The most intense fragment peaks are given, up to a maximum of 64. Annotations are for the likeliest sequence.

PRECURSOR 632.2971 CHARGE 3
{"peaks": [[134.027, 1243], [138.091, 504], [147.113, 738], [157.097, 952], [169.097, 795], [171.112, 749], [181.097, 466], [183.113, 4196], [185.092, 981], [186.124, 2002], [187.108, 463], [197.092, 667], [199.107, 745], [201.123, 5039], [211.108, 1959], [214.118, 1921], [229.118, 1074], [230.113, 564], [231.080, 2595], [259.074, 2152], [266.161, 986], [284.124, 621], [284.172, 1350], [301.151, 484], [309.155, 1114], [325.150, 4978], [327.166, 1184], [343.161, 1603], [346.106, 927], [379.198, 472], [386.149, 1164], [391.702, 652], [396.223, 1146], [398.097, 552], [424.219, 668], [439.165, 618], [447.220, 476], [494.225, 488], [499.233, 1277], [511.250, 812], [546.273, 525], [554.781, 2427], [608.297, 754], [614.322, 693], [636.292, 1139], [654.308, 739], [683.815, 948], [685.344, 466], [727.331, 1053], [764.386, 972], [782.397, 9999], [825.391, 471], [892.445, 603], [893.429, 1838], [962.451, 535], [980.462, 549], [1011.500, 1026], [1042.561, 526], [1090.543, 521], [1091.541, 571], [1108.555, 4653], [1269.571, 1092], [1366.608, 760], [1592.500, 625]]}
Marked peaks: none
Plausible peptides: not identified
Measured neutral mass: 1893.869 Da

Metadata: organism=Rattus norvegicus. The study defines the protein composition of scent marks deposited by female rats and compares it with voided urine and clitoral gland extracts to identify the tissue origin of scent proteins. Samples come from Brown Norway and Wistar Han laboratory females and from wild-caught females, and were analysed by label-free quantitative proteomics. Recorded for this sample: method: nanoLC-MS/MS, data-dependent acquisition, label-free. Cleaved with trypsin.